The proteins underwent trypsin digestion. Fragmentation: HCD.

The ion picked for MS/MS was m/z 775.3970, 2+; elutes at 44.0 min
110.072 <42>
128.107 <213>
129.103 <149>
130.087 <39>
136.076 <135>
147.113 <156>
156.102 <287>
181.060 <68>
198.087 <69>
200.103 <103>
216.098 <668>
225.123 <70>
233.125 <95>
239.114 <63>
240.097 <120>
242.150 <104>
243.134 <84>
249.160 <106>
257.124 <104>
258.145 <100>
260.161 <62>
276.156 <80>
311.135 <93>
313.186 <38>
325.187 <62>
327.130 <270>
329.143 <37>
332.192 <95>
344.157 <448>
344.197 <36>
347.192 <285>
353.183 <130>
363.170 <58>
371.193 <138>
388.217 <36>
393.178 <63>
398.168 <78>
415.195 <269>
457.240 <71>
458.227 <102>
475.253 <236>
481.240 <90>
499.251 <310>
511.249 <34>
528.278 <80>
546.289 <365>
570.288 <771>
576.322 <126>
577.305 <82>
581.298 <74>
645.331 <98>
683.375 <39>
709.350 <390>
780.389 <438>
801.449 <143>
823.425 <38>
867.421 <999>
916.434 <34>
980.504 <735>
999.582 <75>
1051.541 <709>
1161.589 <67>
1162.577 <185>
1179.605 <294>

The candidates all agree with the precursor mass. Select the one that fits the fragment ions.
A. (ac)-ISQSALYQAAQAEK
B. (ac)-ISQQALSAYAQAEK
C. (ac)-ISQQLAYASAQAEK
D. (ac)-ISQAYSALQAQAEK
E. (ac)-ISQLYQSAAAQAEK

B.

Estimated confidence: 99%
Peak identities: y8 867.421 | b5 570.288 | y9 980.504 | y10 1051.541 | int SQ 216.098 | int SQQ 344.157 | y7 780.389 | y6 709.350 | y5 546.289 | b4 499.251 | y11 1179.605 | b1 156.102 | y3 347.192 | int SQQA 415.195 | y4 475.253 | a1 128.107 | y11-NH3 1162.577 | y1 147.113 | y1-H2O 129.103 | b3 371.193 | imm(Y) 136.076 | b3-H2O 353.183 | int QQ 257.124 | int QA 200.103 | y4-NH3 458.227 | y2-H2O 258.145 | y12-H2O^2+ 645.331 | int QAE-H2O 311.135 | b4-H2O 481.240 | b2 243.134 | y2 276.156 | y5-H2O 528.278 | y11-H2O^2+ 581.298 | y4-H2O 457.240 | b2-H2O 225.123 | int SQ-H2O 198.087 | y11-H2O 1161.589 | int SAYA 393.178 | y1-NH3 130.087 | b6 683.375 | b8-H2O 823.425 | int QAL 313.186 | int QAE 329.143